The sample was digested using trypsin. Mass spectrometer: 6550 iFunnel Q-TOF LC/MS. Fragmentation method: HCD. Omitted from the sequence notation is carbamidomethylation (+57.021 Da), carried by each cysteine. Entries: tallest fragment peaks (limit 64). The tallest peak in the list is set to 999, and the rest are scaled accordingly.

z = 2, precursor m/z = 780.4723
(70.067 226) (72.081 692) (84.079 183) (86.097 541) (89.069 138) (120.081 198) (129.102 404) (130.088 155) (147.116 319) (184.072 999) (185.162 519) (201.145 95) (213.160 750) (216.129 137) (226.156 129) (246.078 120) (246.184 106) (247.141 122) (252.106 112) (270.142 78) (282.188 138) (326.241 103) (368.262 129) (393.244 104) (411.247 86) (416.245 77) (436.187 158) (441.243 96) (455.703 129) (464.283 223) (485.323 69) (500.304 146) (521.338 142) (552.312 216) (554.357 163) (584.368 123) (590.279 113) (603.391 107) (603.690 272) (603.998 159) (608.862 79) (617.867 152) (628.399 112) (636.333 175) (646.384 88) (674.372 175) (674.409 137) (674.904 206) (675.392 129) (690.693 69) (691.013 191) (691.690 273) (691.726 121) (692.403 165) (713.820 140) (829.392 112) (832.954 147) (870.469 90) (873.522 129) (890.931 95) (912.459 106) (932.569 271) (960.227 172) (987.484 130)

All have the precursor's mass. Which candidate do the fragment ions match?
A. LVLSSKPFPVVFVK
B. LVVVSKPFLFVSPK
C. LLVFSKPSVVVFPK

A, i.e. LVLSSKPFPVVFVK. b and y ion matches: 11 for A, 3 for B and 4 for C.

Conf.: 98%
Assignments:
ion	m/z
immonium P	70.067
immonium V	72.081
immonium L/I	86.097
immonium F	120.081
y1-H2O	129.102
y1-NH3	130.088
y1	147.116
a2	185.162
b2	213.160
y2	246.184
b3	326.241
y3	393.244
b5	500.304
b11²⁺	584.368
y11-H2O²⁺	608.862
y11²⁺	617.867
b6	628.399
y12²⁺	674.409
y12²⁺+i	674.904
y8	932.569